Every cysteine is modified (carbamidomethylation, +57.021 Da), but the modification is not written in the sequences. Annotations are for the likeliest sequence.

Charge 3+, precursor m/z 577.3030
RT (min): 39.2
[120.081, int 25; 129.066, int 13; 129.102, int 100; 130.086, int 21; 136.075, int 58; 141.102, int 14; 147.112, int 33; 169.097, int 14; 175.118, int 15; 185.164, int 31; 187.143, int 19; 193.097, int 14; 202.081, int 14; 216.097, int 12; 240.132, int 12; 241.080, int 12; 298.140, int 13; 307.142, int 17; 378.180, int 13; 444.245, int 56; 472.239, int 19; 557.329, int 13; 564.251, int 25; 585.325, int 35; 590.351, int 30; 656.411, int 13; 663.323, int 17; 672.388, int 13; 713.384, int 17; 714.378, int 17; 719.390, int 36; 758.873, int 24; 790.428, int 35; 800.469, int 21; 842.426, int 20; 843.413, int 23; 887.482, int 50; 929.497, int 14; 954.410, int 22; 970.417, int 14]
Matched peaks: y1 +K = 147.11, y6 = 590.35, y7 +E = 719.39, y8 +A = 790.43, y9 +P = 887.48, y9^2+ = 444.25, b4 = 472.24, b5 +I = 585.33, b6 +Q = 713.38, b7 +E = 842.43, y1-H2O = 129.10, y1-NH3 = 130.09, a5 = 557.33, int. EPA = 298.14
Ranking:
1. KVDEIQEPAESTLAAK at M+1: strong, 85%
Modified residues: none; Calculated monoisotopic mass: 1727.8941 Da; Cleavages seen: 8 of 15; Taxon: Nasonia vitripennis; Stretches of unproven order: K1-E4, S11-A15

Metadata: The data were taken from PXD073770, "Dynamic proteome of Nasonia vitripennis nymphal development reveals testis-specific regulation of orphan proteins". Species of origin: Nasonia vitripennis. Protease used: trypsin. For these measurements the instrument was Q Exactive HF.